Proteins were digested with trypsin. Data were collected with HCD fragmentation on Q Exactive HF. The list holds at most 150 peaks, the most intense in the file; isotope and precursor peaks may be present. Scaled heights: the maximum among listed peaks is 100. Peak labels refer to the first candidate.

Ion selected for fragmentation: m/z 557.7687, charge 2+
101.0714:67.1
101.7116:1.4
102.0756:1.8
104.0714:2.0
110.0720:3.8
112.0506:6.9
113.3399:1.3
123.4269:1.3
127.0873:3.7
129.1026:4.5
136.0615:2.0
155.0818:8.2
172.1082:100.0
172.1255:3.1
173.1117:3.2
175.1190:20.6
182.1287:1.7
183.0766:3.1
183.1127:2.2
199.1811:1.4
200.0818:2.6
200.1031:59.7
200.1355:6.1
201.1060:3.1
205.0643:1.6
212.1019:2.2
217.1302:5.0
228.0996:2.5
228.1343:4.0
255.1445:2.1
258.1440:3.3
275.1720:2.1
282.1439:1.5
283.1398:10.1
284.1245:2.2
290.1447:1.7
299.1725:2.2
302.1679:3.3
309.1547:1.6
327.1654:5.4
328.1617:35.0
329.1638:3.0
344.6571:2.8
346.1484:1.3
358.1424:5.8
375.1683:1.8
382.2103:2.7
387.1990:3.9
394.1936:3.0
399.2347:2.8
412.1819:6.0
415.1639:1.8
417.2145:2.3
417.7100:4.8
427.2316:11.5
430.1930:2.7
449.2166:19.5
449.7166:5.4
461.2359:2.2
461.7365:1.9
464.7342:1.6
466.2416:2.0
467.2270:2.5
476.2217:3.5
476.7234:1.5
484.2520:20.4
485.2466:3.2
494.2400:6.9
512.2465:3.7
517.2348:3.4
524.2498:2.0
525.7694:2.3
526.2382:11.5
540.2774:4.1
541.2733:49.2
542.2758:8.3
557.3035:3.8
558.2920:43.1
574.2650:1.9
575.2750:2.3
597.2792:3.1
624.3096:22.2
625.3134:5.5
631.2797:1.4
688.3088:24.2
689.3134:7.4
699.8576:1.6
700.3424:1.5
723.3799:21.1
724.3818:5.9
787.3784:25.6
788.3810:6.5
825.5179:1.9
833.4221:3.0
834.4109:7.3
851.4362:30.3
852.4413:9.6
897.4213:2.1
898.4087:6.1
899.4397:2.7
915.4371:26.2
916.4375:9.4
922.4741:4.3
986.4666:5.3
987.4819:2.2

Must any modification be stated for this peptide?
Yes: carbamidomethylation on the N-terminus and oxidation on M5.

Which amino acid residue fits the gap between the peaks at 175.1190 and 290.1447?
The difference is 115.0257, which corresponds to aspartate (D), residue mass 115.0269.

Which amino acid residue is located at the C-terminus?
R, that is, arginine.

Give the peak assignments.
101.0714 is a1, 102.0756 is a1 13C, 127.0873 is int. GP-CO, 155.0818 is int. GP, 172.1082 is a2, 173.1117 is a2 13C, 175.1190 is y1, 200.1031 is b2, 201.1060 is b2 13C, 205.0643 is int. M[Oxidation]G, 228.1343 is int. QV, 290.1447 is y2, 299.1725 is int. AQV, 328.1617 is b3, 329.1638 is b3 13C, 344.6571 is y6^2, 375.1683 is int. QVM[Oxidation], 387.1990 is y3, 394.1936 is y7^2, 399.2347 is a4, 427.2316 is b4, 449.2166 is y8-H2O^2, 449.7166 is y8-H2O^2 13C, 466.2416 is y4-H2O, 467.2270 is y4-NH3, 484.2520 is y4, 524.2498 is y5-NH3, 525.7694 is prec-CH4SO^2, 541.2733 is y5, 542.2758 is y5 13C, 574.2650 is b5, 624.3096 is y6-CH4SO, 625.3134 is y6-CH4SO 13C, 688.3088 is y6, 689.3134 is y6 13C, 723.3799 is y7-CH4SO, 724.3818 is y7-CH4SO 13C, 787.3784 is y7, 788.3810 is y7 13C, 851.4362 is y8-CH4SO, 852.4413 is y8-CH4SO 13C, 897.4213 is y8-H2O, 898.4087 is y8-NH3, 915.4371 is y8, 916.4375 is y8 13C, 922.4741 is y9-CH4SO, 986.4666 is y9

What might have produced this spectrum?
[Carbamidomethyl]-AAQVM[Oxidation]GPPDR (85%); alternatively something else (15%)

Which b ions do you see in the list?
b2, b3, b4 and b5.

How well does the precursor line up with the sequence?
The calculated m/z is 557.7691, so the error is -0.8 ppm.

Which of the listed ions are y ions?
y1, y2, y3, y4, y5, y6, y7, y8 and y9.